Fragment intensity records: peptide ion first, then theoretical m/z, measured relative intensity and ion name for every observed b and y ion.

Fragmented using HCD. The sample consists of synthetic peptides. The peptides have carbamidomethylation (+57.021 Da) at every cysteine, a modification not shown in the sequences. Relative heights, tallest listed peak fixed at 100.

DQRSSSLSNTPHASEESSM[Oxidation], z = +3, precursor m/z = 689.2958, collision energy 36
m/z: 166.053; Int: 100 = y1,
m/z: 244.093; Int: 2 = b2,
m/z: 253.085; Int: 41 = y2,
m/z: 340.117; Int: 6 = y3,
m/z: 400.194; Int: 3 = b3,
m/z: 431.207; Int: 1 = b8++,
m/z: 487.226; Int: 2 = b4,
m/z: 488.228; Int: 2 = b9++,
m/z: 538.752; Int: 6 = b10++,
m/z: 574.258; Int: 2 = b5,
m/z: 587.278; Int: 2 = b11++,
m/z: 655.808; Int: 34 = b12++,
m/z: 661.290; Int: 7 = b6,
m/z: 691.326; Int: 19 = b13++,
m/z: 734.842; Int: 14 = b14++,
m/z: 774.374; Int: 10 = b7,
m/z: 799.364; Int: 17 = b15++,
m/z: 861.406; Int: 6 = b8,
m/z: 863.885; Int: 26 = b16++,
m/z: 907.401; Int: 11 = b17++,
m/z: 950.917; Int: 2 = b18++,
m/z: 975.449; Int: 8 = b9,
m/z: 990.383; Int: 1 = y9,
m/z: 1076.497; Int: 20 = b10,
m/z: 1310.608; Int: 1 = b12

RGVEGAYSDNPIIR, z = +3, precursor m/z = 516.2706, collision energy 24
m/z: 175.119; Int: 8 = y1,
m/z: 249.674; Int: 23 = y4++,
m/z: 285.653; Int: 4 = b6++,
m/z: 288.203; Int: 7 = y2,
m/z: 306.695; Int: 5 = y5++,
m/z: 313.198; Int: 2 = b3,
m/z: 364.208; Int: 1 = y6++,
m/z: 367.185; Int: 6 = b7++,
m/z: 401.287; Int: 7 = y3,
m/z: 407.725; Int: 4 = y7++,
m/z: 410.701; Int: 9 = b8++,
m/z: 442.241; Int: 5 = b4,
m/z: 468.215; Int: 2 = b9++,
m/z: 489.256; Int: 8 = y8++,
m/z: 498.340; Int: 62 = y4,
m/z: 499.262; Int: 21 = b5,
m/z: 525.236; Int: 4 = b10++,
m/z: 570.299; Int: 100 = b6,
m/z: 573.762; Int: 2 = b11++,
m/z: 612.383; Int: 25 = y5,
m/z: 667.341; Int: 1 = y12++,
m/z: 727.410; Int: 24 = y6,
m/z: 733.363; Int: 39 = b7,
m/z: 814.442; Int: 35 = y7,
m/z: 820.395; Int: 9 = b8,
m/z: 935.422; Int: 17 = b9,
m/z: 977.505; Int: 6 = y8,
m/z: 1049.465; Int: 11 = b10

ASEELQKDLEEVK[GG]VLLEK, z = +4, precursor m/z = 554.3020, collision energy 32
m/z: 147.113; Int: 37 = y1,
m/z: 159.076; Int: 45 = b2,
m/z: 276.155; Int: 40 = y2,
m/z: 288.119; Int: 3 = b3,
m/z: 389.239; Int: 62 = y3,
m/z: 417.162; Int: 11 = b4,
m/z: 422.269; Int: 24 = y6++,
m/z: 451.217; Int: 4 = b8++,
m/z: 471.803; Int: 27 = y7++,
m/z: 502.324; Int: 68 = y4,
m/z: 507.759; Int: 2 = b9++,
m/z: 530.246; Int: 7 = b5,
m/z: 536.324; Int: 6 = y8++,
m/z: 562.321; Int: 3 = y13+++,
m/z: 572.280; Int: 6 = b10++,
m/z: 600.016; Int: 5 = y14+++,
m/z: 600.845; Int: 5 = y9++,
m/z: 601.392; Int: 100 = y5,
m/z: 636.801; Int: 8 = b11++,
m/z: 643.030; Int: 8 = y15+++,
m/z: 657.387; Int: 7 = y10++,
m/z: 686.044; Int: 14 = y16+++,
m/z: 714.901; Int: 4 = y11++,
m/z: 715.055; Int: 32 = y17+++,
m/z: 778.948; Int: 21 = y12++,
m/z: 807.404; Int: 2 = b13++,
m/z: 842.978; Int: 13 = y13++,
m/z: 843.530; Int: 71 = y6,
m/z: 899.520; Int: 24 = y14++,
m/z: 901.426; Int: 14 = b8,
m/z: 942.598; Int: 19 = y7,
m/z: 964.041; Int: 23 = y15++,
m/z: 1014.510; Int: 7 = b9,
m/z: 1071.641; Int: 19 = y8,
m/z: 1143.553; Int: 7 = b10,
m/z: 1200.683; Int: 5 = y9,
m/z: 1272.595; Int: 4 = b11,
m/z: 1371.664; Int: 3 = b12,
m/z: 1428.794; Int: 3 = y11

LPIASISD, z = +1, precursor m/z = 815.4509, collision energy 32
m/z: 211.144; Int: 100 = b2,
m/z: 221.077; Int: 13 = y2,
m/z: 324.228; Int: 38 = b3,
m/z: 334.161; Int: 4 = y3,
m/z: 395.265; Int: 68 = b4,
m/z: 482.297; Int: 64 = b5,
m/z: 492.230; Int: 7 = y5,
m/z: 595.381; Int: 8 = b6,
m/z: 682.413; Int: 7 = b7,
m/z: 702.367; Int: 17 = y7

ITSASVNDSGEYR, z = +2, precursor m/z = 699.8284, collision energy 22
m/z: 215.139; Int: 62 = b2,
m/z: 302.171; Int: 5 = b3,
m/z: 338.182; Int: 16 = y2,
m/z: 373.208; Int: 14 = b4,
m/z: 460.240; Int: 11 = b5,
m/z: 467.225; Int: 3 = y3,
m/z: 513.728; Int: 11 = y9++,
m/z: 524.246; Int: 9 = y4,
m/z: 549.247; Int: 5 = y10++,
m/z: 559.309; Int: 13 = b6,
m/z: 592.763; Int: 67 = y11++,
m/z: 611.278; Int: 21 = y5,
m/z: 643.286; Int: 38 = y12++,
m/z: 726.305; Int: 24 = y6,
m/z: 788.378; Int: 7 = b8,
m/z: 840.348; Int: 100 = y7,
m/z: 875.411; Int: 3 = b9,
m/z: 939.417; Int: 47 = y8,
m/z: 1026.449; Int: 88 = y9,
m/z: 1061.475; Int: 4 = b11,
m/z: 1097.486; Int: 26 = y10,
m/z: 1184.518; Int: 97 = y11,
m/z: 1224.538; Int: 3 = b12,
m/z: 1285.566; Int: 13 = y12

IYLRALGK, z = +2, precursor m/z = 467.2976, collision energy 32
m/z: 147.113; Int: 15 = y1,
m/z: 204.134; Int: 25 = y2,
m/z: 277.155; Int: 15 = b2,
m/z: 317.218; Int: 4 = y3,
m/z: 329.224; Int: 3 = y6++,
m/z: 388.255; Int: 3 = y4,
m/z: 410.756; Int: 30 = y7++,
m/z: 544.357; Int: 15 = y5,
m/z: 546.340; Int: 6 = b4,
m/z: 617.377; Int: 12 = b5,
m/z: 657.441; Int: 99 = y6,
m/z: 730.461; Int: 20 = b6,
m/z: 787.482; Int: 22 = b7,
m/z: 820.504; Int: 100 = y7

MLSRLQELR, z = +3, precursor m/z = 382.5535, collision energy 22
m/z: 175.119; Int: 3 = y1,
m/z: 245.132; Int: 4 = b2,
m/z: 288.203; Int: 8 = y2,
m/z: 417.246; Int: 1 = y3,
m/z: 451.264; Int: 100 = y7++,
m/z: 507.806; Int: 99 = y8++,
m/z: 658.388; Int: 1 = y5